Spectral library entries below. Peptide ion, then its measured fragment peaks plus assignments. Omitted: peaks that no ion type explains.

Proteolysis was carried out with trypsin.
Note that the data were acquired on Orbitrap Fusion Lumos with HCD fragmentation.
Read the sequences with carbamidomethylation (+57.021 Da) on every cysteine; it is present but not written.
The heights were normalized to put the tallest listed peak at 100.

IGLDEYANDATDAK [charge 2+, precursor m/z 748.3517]
```text
129.10: 17% <y1-H2O>
130.09: 8% <y1-NH3>
136.08: 16% <imm(Y)>
143.12: 31% <a2>
147.11: 17% <y1>
171.11: 52% <b2>
201.12: 11% <y2-NH3>
217.08: 10% <int. TD>
218.15: 40% <y2>
229.12: 21% <int. LD>
245.08: 38% <int. DE>
284.20: 8% <b3>
286.14: 34% <int. GLD>
301.12: 14% <int. AND>
333.18: 25% <y3>
358.16: 13% <int. LDE>
399.23: 22% <b4>
408.14: 16% <int. DEY>
415.18: 21% <int. GLDE>
434.23: 35% <y4>
505.26: 46% <y5>
620.29: 29% <y6>
717.31: 8% <y7-NH3>
734.33: 55% <y7>
805.37: 100% <y8>
968.43: 75% <y9>
1079.47: 12% <y10-H2O>
1097.48: 33% <y10>
1212.51: 53% <y11>
1382.61: 26% <y13>
```
Confidence in the match: almost certain